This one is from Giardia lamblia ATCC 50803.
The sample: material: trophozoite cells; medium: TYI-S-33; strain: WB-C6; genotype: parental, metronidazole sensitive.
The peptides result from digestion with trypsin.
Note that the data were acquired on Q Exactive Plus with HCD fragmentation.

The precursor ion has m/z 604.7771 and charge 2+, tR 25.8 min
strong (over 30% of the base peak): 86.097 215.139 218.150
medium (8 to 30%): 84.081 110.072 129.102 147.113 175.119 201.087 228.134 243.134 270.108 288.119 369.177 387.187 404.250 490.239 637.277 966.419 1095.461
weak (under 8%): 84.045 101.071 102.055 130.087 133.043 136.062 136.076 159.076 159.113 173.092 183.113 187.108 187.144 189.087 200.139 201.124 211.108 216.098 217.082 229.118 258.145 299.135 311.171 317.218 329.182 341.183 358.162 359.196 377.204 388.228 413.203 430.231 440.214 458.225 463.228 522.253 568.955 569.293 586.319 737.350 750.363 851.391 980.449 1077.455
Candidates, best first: {"IEDNSC(cam)LTEK": "99%"}
Modified residues: carbamidomethylation on C6
Elemental formula: C48H81N13O21S
Monoisotopic mass: 1207.5391 Da
Explained intensity: 48%
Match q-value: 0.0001
From protein: ornithine decarboxylase (GL50803_0094582, A8BFD3)
Taxon: Giardia intestinalis
Order not shown by the fragments: S5-L7, T8-E9
Assignments:
| m/z | ion |
|---|---|
| 86.097 | Imm-L/I |
| 215.139 | a2 |
| 129.102 | y1-H2O |
| 966.419 | y8 |
| 369.177 | y6++ |
| 243.134 | b2 |
| 147.113 | y1 |
| 1095.461 | y9 |
| 84.081 | Imm-K-NH3 |
| 359.196 | y3-H2O |
| 258.145 | y2-H2O |
| 377.204 | y3 |
| 84.045 | Imm-E-H2O |
| 102.055 | Imm-E |
| 851.391 | y7 |
| 130.087 | y1-NH3 |
| 358.162 | b3 |
| 737.350 | y6 |
| 1077.455 | y9-H2O |
| 133.043 | Imm-C(cam) |